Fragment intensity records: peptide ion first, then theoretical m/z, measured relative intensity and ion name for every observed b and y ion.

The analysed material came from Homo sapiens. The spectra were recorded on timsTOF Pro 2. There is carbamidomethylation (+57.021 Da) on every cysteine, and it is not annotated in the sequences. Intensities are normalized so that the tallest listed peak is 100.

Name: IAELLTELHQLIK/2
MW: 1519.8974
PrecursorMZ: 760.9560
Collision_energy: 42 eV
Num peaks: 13
314.171 35 b3
373.281 45 y3
427.255 100 b4
501.340 50 y4
638.398 54 y5
751.482 32 y6
770.429 24 b7
880.525 70 y7
981.573 95 y8
1020.572 40 b9
1094.657 16 y9
1148.631 24 b10
1207.741 36 y10

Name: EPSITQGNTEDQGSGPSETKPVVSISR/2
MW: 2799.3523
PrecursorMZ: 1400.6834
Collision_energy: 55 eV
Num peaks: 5
528.266 100 b5
660.404 16 y6
757.457 32 y7
986.599 40 y9
1628.860 28 y16

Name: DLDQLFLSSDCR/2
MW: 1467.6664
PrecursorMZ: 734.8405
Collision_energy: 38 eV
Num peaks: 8
472.204 100 b4
537.209 95 y4
624.241 64 y5
732.356 58 b6
737.325 63 y6
884.393 56 y7
997.477 64 y8
1240.563 35 y10

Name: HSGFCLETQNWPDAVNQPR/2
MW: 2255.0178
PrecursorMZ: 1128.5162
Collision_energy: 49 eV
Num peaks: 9
429.188 47 b4
514.273 36 y4
684.379 34 y6
831.345 100 b7
896.458 26 y8
932.393 32 b8
1060.452 36 b9
1174.495 79 b10
1324.639 20 y11

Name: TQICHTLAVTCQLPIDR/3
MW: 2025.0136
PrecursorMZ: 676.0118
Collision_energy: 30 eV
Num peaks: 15
290.146 84 y2
403.230 64 y3
500.283 48 y4
613.367 31 y5
640.287 74 b5
707.334 71 b12(2+)
741.425 43 y6
854.419 69 b7
898.961 100 y15(2+)
925.456 66 b8
926.458 29 b16(2+)
962.990 72 y16(2+)
1002.504 50 y8
1024.524 41 b9
1125.572 51 b10

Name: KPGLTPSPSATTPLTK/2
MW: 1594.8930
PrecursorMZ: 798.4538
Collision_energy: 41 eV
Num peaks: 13
248.160 73 y2
458.297 37 y4
497.308 50 b5
559.345 59 y5
594.361 55 b6
660.393 90 y6
681.393 76 b7
915.515 58 y9
1002.547 46 y10
1037.563 35 b11
1099.599 60 y11
1138.610 100 b12
1348.747 65 b14

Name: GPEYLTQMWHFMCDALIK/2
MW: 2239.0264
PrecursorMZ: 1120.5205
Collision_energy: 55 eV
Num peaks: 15
447.187 87 b4
559.345 92 y5
560.271 65 b5
661.319 55 b6
719.376 58 y6
789.378 47 b7
850.416 75 y7
920.418 63 b8
997.485 64 y8
1106.498 90 b9
1134.543 100 y9
1243.556 29 b10
1320.623 56 y10
1390.625 44 b11
1451.663 16 y11

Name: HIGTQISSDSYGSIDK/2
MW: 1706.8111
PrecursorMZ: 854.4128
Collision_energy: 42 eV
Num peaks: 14
262.140 26 y2
462.256 38 y4
519.277 52 y5
537.278 61 b5
650.362 100 b6
682.341 61 y6
737.394 59 b7
769.373 45 y7
884.400 6 y8
1026.485 42 b10
1058.464 68 y10
1189.548 78 b11
1333.602 37 b13
1457.675 72 y14

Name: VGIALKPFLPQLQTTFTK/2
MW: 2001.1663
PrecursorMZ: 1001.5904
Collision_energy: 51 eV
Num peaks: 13
341.218 55 b4
395.229 32 y3
454.302 53 b5
496.277 100 y4
582.397 30 b6
597.324 50 y5
725.383 39 y6
826.519 64 b8
939.603 33 b9
1063.578 49 y9
1176.662 39 y10
1420.783 14 y12
1607.952 36 b15

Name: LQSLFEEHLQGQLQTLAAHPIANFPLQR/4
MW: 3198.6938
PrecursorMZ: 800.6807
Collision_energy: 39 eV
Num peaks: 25
242.150 50 b2
329.182 62 b3
513.314 33 y4
528.303 77 y9(2+)
596.833 94 y10(2+)
660.383 16 y5
667.870 58 y12(2+)
705.854 18 b12(2+)
724.412 73 y13(2+)
762.396 25 b13(2+)
774.426 31 y6
774.936 66 y14(2+)
838.965 42 y15(2+)
845.463 88 y7
895.507 51 y16(2+)
958.547 72 y8
984.479 32 b8
988.047 38 y18(2+)
1052.077 25 y19(2+)
1055.600 100 y9
1108.619 46 y20(2+)
1192.659 17 y10
1225.621 49 b10
1334.733 21 y12
1479.783 12 y26(2+)

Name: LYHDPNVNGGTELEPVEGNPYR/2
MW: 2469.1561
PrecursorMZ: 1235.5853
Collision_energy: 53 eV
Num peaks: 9
414.214 59 b3
529.241 55 b4
606.299 42 y5
740.336 100 b6
839.405 63 b7
931.463 44 y8
1060.506 39 y9
1173.590 19 y10
1631.766 72 y15